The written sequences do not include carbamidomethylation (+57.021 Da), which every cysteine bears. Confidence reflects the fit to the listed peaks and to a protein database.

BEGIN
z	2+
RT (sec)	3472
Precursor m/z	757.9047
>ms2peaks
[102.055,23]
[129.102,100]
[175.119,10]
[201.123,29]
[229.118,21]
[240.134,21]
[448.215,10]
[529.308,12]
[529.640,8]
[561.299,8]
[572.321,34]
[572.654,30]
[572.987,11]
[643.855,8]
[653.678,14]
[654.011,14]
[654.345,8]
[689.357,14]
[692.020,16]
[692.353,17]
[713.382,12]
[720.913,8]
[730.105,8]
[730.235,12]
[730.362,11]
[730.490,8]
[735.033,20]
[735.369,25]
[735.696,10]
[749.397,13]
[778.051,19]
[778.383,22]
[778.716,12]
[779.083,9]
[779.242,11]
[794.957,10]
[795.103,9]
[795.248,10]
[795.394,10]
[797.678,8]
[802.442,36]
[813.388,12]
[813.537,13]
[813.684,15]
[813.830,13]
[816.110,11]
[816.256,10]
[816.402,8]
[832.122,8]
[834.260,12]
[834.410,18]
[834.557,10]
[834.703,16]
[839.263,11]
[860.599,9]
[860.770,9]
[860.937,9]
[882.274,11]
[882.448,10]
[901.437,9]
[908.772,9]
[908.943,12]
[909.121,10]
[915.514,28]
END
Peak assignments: {"102.055": "immonium E", "175.119": "y1", "201.123": "a2", "229.118": "b2", "448.215": "y4", "561.299": "y5", "643.855": "y11++", "689.357": "y6", "713.382": "b6", "749.397": "precursor-NH3++", "802.442": "y7"}
Candidate peptides:
- VEENKILQISGER: 90%
Calculated mass: 1513.8100 Da
Precursor mass error: -10.0 ppm
Bond coverage: 6 of 12
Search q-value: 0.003
Residues the ladder does not order: V1-E2, E3-I6, S10-E12

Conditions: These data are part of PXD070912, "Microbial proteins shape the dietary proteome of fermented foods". Digestion protease: trypsin. Acquisition details: instrument Orbitrap Exploris 480, fragmentation HCD.